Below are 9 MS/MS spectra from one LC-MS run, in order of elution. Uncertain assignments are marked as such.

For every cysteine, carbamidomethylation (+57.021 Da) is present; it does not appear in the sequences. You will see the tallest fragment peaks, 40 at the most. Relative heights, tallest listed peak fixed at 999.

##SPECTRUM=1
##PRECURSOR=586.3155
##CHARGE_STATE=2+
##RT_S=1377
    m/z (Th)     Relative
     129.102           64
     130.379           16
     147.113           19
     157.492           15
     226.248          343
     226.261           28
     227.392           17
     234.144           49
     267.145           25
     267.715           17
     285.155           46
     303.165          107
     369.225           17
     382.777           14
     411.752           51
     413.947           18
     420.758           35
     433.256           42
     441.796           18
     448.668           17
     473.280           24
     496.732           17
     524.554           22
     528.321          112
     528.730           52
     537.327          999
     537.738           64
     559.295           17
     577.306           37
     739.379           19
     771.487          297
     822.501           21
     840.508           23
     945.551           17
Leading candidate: LYRPLKS(ph)SK (prob. 0.98)
Calculated monoisotopic mass: 1170.6162 Da | Matched intensity: 63% | Neutral mass: 1170.616 Da
Fragment assignments:
* 129.102 = y1-H2O+
* 147.113 = y1+
* 234.144 = y2+
* 303.165 = y3-H3PO4+
* 420.758 = b7-H3PO4++
* 433.256 = b3+
* 537.327 = prec-H3PO4++
* 577.306 = prec-H2O++
* 739.379 = y6+
* 771.487 = b6+
* 840.508 = b7-H3PO4+

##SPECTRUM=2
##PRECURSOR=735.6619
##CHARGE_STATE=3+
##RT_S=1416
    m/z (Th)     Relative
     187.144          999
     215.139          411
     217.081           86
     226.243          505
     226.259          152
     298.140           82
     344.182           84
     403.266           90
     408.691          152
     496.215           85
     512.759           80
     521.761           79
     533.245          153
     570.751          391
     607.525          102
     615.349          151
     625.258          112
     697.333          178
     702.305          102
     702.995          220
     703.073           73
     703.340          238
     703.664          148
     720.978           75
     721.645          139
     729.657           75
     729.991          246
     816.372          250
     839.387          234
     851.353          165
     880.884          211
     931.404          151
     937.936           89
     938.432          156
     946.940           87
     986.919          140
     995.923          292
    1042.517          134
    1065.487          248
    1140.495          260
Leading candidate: TLETEHQPEPSSSS(ph)PDQKK (prob. 0.55); else TLETEHQPEPSS(ph)SSPDQKK (prob. 0.15); else TLETEHQPEPSSS(ph)SPDQKK (prob. 0.15); else TLETEHQPEPS(ph)SSSPDQKK (prob. 0.05)
Positional isomers that this scan does not fully resolve.
Neutral mass: 2203.964 Da
Fragment assignments, assuming the first:
* 187.144 = a2+
* 215.139 = b2+
* 344.182 = b3+
* 403.266 = y3+
* 496.215 = internal-TEHQ
* 521.761 = y10-H3PO4++
* 533.245 = b9++
* 570.751 = y10++
* 615.349 = y5+
* 729.657 = prec-H2O+++
* 729.991 = prec-NH3+++
* 839.387 = b7+
* 880.884 = y15++
* 931.404 = y16++
* 946.940 = y17-H3PO4++
* 986.919 = y17-H2O++
* 995.923 = y17++
* 1042.517 = y10-H3PO4+
* 1065.487 = b9+
* 1140.495 = y10+

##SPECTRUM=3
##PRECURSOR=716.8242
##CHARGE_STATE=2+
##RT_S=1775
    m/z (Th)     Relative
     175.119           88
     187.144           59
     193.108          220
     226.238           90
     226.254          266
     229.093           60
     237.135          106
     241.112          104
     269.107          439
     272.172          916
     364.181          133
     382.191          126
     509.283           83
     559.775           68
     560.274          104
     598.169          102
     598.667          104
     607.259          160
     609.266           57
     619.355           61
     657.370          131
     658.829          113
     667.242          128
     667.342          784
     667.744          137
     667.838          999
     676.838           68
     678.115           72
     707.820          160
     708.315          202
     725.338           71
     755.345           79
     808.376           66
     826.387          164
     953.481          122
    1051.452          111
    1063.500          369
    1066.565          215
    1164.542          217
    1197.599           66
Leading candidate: HMLSQQTPGT(ph)PR (prob. 0.99)
Calculated monoisotopic mass: 1431.6330 Da | Matched intensity: 63% | Protein: UDP-galactose transporter 1 (UDP-GALT1, Q9C521) | Position in protein: 301-312 | Neutral mass: 1431.634 Da
Fragment assignments:
* 175.119 = y1+
* 241.112 = a2+
* 269.107 = b2+
* 272.172 = y2+
* 364.181 = b3-H2O+
* 382.191 = b3+
* 509.283 = y5-H3PO4+
* 607.259 = y5+
* 667.838 = prec-H3PO4++
* 707.820 = prec-H2O++
* 708.315 = prec-H2O++ iso1
* 725.338 = b6+
* 808.376 = b7-H2O+
* 826.387 = b7+
* 953.481 = y9-H3PO4+
* 1051.452 = y9+
* 1063.500 = b10-H3PO4+
* 1066.565 = y10-H3PO4+
* 1164.542 = y10+
* 1197.599 = y11-H3PO4+

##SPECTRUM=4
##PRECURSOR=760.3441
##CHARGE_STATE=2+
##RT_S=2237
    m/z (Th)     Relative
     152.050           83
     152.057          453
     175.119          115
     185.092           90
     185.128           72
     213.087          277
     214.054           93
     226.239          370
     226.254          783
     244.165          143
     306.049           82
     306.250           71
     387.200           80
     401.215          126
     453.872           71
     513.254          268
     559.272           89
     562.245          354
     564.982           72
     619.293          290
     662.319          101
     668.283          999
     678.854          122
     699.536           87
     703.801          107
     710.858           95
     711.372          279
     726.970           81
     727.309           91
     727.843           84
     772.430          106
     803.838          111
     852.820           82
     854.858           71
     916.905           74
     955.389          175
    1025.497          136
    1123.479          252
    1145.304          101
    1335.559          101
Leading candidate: LAPDPASQTAS(ph)PER (prob. 0.70); else LAPDPAS(ph)QTASPER (prob. 0.10); else LAPDPASQT(ph)ASPER (prob. 0.10)
Positional isomers that this scan does not fully resolve.
Neutral mass: 1518.674 Da
Fragment assignments, assuming the first:
* 175.119 = y1+
* 185.092 = internal-PD-CO
* 185.128 = b2+
* 213.087 = internal-PD
* 401.215 = y3+
* 513.254 = y10-H3PO4++
* 562.245 = y10++
* 619.293 = y12-H3PO4++
* 668.283 = y12++
* 703.801 = y13++
* 955.389 = y8+
* 1025.497 = y10-H3PO4+
* 1123.479 = y10+
* 1335.559 = y12+

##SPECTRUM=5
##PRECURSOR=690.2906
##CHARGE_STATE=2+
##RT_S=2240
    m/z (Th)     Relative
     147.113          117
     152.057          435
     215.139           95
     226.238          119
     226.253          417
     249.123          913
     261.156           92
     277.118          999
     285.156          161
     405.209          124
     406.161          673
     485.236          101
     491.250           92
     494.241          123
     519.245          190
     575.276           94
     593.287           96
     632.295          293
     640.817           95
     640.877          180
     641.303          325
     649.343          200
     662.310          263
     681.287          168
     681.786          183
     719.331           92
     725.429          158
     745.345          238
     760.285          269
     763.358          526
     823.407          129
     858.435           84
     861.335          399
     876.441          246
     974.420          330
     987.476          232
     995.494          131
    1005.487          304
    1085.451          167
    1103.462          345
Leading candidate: FEELTS(ph)STGSNK (prob. 0.55); else FEELTSS(ph)TGSNK (prob. 0.30); else FEELTSST(ph)GSNK (prob. 0.10)
Positional isomers that this scan does not fully resolve.
Neutral mass: 1378.567 Da
Fragment assignments, assuming the first:
* 147.113 = y1+
* 215.139 = internal-LT
* 249.123 = a2+
* 261.156 = y2+
* 277.118 = b2+
* 405.209 = y4+
* 406.161 = b3+
* 491.250 = a4+
* 519.245 = b4+
* 575.276 = y6-H2O+
* 593.287 = y6+
* 641.303 = prec-H3PO4++
* 662.310 = y7-H3PO4+
* 681.287 = prec-H2O++
* 681.786 = prec-H2O++ iso1
* 760.285 = y7+
* 763.358 = y8-H3PO4+
* 861.335 = y8+
* 876.441 = y9-H3PO4+
* 974.420 = y9+
* 1005.487 = y10-H3PO4+
* 1085.451 = y10-H2O+
* 1103.462 = y10+

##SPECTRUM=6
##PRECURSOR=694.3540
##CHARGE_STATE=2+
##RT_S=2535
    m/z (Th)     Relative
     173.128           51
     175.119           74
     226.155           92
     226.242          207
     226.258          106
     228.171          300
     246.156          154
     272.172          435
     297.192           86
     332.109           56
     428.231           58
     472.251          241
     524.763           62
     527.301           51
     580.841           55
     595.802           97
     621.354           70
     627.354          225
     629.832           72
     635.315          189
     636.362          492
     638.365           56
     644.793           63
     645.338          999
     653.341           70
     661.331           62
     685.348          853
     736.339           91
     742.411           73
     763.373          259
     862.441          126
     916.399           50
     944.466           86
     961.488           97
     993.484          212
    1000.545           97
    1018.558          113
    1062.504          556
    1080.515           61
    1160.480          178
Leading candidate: EPISPKPLSS(ph)PR (prob. 0.95); else EPISPKPLS(ph)SPR (prob. 0.05)
Positional isomers that this scan does not fully resolve.
Calculated monoisotopic mass: 1386.6908 Da | Matched intensity: 27% | Neutral mass: 1386.693 Da
Fragment assignments, assuming the first:
* 175.119 = y1+
* 272.172 = y2+
* 524.763 = y9++
* 580.841 = y11-H3PO4++
* 629.832 = y11++
* 638.365 = y6-H3PO4+
* 685.348 = prec-H2O++
* 736.339 = y6+
* 944.466 = y8-NH3+
* 961.488 = y8+
* 1018.558 = b10-H3PO4+

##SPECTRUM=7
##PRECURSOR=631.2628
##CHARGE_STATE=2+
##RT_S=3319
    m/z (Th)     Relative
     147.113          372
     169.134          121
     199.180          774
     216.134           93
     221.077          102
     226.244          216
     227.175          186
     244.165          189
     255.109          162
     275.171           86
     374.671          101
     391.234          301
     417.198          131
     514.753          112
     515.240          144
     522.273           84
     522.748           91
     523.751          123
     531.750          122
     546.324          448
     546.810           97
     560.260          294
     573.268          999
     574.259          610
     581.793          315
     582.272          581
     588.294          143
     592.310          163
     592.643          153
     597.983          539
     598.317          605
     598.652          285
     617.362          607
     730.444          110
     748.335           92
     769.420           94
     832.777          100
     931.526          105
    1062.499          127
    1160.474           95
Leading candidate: (ac)-GTS(ph)EDKMPFK (prob. 0.50); else (ac)-GT(ph)SEDKMPFK (prob. 0.40)
Positional isomers that this scan does not fully resolve.
Neutral mass: 1260.511 Da
Fragment assignments, assuming the first:
* 147.113 = y1+
* 391.234 = y3+
* 522.273 = y4+
* 582.272 = prec-H3PO4++

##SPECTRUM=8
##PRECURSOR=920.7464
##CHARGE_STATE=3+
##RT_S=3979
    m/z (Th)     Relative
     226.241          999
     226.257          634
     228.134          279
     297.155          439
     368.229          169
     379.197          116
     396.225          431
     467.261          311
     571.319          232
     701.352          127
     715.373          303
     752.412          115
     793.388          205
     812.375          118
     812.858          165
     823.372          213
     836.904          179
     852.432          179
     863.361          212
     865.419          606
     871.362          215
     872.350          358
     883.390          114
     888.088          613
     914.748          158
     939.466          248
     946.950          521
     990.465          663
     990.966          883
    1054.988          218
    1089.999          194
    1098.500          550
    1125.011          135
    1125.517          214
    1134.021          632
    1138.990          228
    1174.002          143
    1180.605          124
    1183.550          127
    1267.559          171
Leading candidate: LNS(ph)VASESYGSGGAGYQLSHGSPEAVR (prob. 0.99)
Calculated monoisotopic mass: 2759.2188 Da | Matched intensity: 66% | Neutral mass: 2759.217 Da
Fragment assignments:
* 228.134 = b2+
* 297.155 = b3-H3PO4+
* 396.225 = b4-H3PO4+
* 467.261 = b5-H3PO4+
* 571.319 = y5+
* 715.373 = y7+
* 793.388 = y16++
* 836.904 = y17++
* 852.432 = y8+
* 865.419 = y18++
* 888.088 = prec-H3PO4+++
* 914.748 = prec-H2O+++
* 939.466 = y9+
* 946.950 = y19++
* 990.465 = y20++
* 990.966 = y20++ iso1
* 1054.988 = y21++
* 1098.500 = y22++
* 1125.011 = y23-H2O++
* 1125.517 = y23-H2O++ iso1
* 1134.021 = y23++
* 1180.605 = y11+
* 1183.550 = y24++

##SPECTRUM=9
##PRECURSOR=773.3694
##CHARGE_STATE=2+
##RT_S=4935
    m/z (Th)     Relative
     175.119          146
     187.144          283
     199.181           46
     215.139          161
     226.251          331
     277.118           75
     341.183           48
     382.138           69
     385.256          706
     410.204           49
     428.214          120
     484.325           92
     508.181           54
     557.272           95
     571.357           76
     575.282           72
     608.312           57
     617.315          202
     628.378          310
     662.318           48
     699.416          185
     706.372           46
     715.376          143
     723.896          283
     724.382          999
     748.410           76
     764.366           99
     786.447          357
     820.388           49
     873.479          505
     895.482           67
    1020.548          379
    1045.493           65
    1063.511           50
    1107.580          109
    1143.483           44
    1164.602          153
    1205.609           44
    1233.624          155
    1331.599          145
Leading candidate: TLS(ph)GSFSSAGSVPIR (prob. 0.99)
Calculated monoisotopic mass: 1544.7236 Da | Matched intensity: 80% | Protein: AIG1-type G domain-containing protein (AXX17_At4g18510, A0A178V183) | Position in protein: 45-59 | Neutral mass: 1544.724 Da
Fragment assignments:
* 175.119 = y1+
* 187.144 = a2+
* 215.139 = b2+
* 341.183 = b4-H3PO4+
* 382.138 = b3+
* 385.256 = y3+
* 428.214 = b5-H3PO4+
* 484.325 = y4+
* 508.181 = b5-H2O+
* 571.357 = y5+
* 575.282 = b6-H3PO4+
* 617.315 = y13-H3PO4++
* 628.378 = y6+
* 662.318 = b7-H3PO4+
* 699.416 = y7+
* 724.382 = prec-H3PO4++
* 764.366 = prec-H2O++
* 786.447 = y8+
* 820.388 = b9-H3PO4+
* 873.479 = y9+
* 1020.548 = y10+
* 1063.511 = b12-H3PO4+
* 1107.580 = y11+
* 1143.483 = b12-H2O+
* 1164.602 = y12+
* 1233.624 = y13-H3PO4+
* 1331.599 = y13+

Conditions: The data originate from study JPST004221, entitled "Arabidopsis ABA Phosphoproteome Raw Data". The specimen is from Arabidopsis thaliana. Conditions of this sample: strain: Col-0; genotype: wild type; material: root; treatment: abscisic acid (ABA); dose: 50 µM; time: 0 min; extract: phosphopeptide enrichment (HAMMOC). Enzyme used for proteolysis: trypsin. Tandem mass spectra were obtained on Q Exactive by means of HCD fragmentation.